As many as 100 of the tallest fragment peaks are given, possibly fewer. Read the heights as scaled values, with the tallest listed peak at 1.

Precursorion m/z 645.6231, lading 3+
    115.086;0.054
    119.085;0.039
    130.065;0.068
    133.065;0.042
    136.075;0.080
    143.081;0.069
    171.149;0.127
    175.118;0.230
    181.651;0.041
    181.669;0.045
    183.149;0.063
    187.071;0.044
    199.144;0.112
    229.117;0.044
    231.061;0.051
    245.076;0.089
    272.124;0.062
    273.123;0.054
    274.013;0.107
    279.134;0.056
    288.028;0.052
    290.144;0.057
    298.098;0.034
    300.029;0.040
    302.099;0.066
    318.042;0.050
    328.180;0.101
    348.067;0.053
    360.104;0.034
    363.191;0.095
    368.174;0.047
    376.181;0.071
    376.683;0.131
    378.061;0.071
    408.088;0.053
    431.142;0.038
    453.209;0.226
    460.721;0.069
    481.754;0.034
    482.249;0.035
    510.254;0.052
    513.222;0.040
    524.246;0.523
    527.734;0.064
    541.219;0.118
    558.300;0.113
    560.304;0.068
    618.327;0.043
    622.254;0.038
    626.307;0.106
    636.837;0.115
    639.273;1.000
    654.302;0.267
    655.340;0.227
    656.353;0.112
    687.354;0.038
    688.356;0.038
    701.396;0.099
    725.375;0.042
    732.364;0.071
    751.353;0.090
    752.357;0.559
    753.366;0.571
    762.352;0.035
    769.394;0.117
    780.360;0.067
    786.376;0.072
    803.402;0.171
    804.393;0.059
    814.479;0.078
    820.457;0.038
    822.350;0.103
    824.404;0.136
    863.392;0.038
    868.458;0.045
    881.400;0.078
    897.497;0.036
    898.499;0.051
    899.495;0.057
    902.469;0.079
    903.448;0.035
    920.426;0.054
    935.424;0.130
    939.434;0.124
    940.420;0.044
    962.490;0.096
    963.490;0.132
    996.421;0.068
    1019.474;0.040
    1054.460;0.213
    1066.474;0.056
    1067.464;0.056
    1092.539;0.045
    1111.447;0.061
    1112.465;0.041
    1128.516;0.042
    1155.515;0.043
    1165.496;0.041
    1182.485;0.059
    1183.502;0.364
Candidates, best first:
1) SGVC[+57.0215]HIVADDELDAYDR (0.99)
Modifications: carbamidomethylation on C4; Elemental formula: C80H123N23O31S; Precursor mass error: -0.1 ppm; Protein: Biotin-dependent acetyl-/propionyl-coenzyme A carboxylase beta6 subunit (accD6, P9WQH5); Position in protein: 188-204; Residues the ladder does not order: S1-H5
Peak assignments: 136.075: Y immonium, 175.118: y1, 187.071: internal-AD, 229.117: internal-LD, 231.061: internal-DD, 245.076: internal-DE, 290.144: y2, 298.098: internal-C[+57.0215]H, 302.099: internal-ADD, 360.104: internal-DDE, 376.683: y6^2, 431.142: internal-ADDE, 453.209: y3, 513.222: a5, 524.246: y4, 527.734: b10^2, 541.219: b5, 626.307: a6, 639.273: y5, 654.302: b6, 725.375: a7, 752.357: y6, 753.366: b7, 824.404: b8, 863.392: y7-H2O, 881.400: y7, 939.434: b9, 996.421: y8, 1054.460: b10, 1111.447: y9, 1155.515: a11, 1165.496: b11-H2O, 1182.485: y10, 1183.502: b11
Apparently also in the isolation window: YHEYGTAIMVNPPGTQR [z=3] - 558.300: y5, 769.394: y7, 868.458: y8, 935.424: b8

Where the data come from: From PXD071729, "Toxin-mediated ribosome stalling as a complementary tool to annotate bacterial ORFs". Species of origin: Mycobacterium tuberculosis H37Rv. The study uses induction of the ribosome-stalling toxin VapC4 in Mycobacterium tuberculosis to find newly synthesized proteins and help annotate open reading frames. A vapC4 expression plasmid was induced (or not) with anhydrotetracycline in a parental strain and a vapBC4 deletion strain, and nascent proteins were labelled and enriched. The digesting enzyme was trypsin. Spectrometer: Orbitrap Eclipse.